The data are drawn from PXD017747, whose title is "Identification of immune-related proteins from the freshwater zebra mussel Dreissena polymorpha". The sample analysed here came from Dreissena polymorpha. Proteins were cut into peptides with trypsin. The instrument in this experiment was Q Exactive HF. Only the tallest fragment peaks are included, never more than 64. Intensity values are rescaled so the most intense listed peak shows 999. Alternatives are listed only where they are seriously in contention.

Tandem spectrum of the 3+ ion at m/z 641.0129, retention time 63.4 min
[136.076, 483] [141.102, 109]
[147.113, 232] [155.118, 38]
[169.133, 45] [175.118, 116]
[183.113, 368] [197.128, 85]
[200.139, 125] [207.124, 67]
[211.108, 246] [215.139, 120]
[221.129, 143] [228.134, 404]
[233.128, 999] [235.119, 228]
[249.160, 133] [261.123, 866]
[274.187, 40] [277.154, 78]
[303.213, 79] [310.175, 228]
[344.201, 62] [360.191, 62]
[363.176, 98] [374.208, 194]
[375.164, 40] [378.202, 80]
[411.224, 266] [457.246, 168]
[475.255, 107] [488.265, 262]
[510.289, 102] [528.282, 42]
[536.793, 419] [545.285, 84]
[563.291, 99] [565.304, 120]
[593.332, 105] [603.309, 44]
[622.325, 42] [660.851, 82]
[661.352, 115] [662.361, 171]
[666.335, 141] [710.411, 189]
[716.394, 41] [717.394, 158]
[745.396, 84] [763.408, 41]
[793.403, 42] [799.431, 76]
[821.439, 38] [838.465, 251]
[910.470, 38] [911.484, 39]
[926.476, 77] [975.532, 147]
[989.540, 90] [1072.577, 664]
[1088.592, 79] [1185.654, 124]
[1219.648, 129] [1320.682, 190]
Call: INPYITFPHQTVVTYK
Match probability: 99%
Not ruled out: none
Monoisotopic mass: 1920.0145 Da
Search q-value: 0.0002
From protein: Sushi domain-containing protein (DPMN_150157, A0A9D4FFV8)
Position in protein: 110-125
Peak identities: y1 (147.11); y2 (310.18); y3 (411.22); y4 (510.29); y6 (710.41); y7 (838.47); y8 (975.53); y8^2 (488.27); y9 (1072.58); y9^2 (536.79); y10 (1219.65); y11 (1320.68); y11^2 (660.85); y12^2 (717.39); y14^3 (565.30); b2 (228.13); y7-NH3 (821.44); y9-NH3^2 (528.28); b2-NH3 (211.11); a2 (200.14); internal IT-H2O (197.13); internal PH-CO (207.12); internal IT (215.14); internal PY-CO (233.13); internal PH (235.12); internal YI-CO (249.16); internal PY (261.12); internal YI (277.15); internal YIT-H2O (360.19); internal PHQ (363.18); internal PYI (374.21); internal NPY (375.16); internal YIT (378.20); internal PYIT (475.26); internal PHQTV (563.29); internal PYITF (622.33); internal PHQTVV (662.36); Y immonium (136.08); y11^2 M+1 (661.35)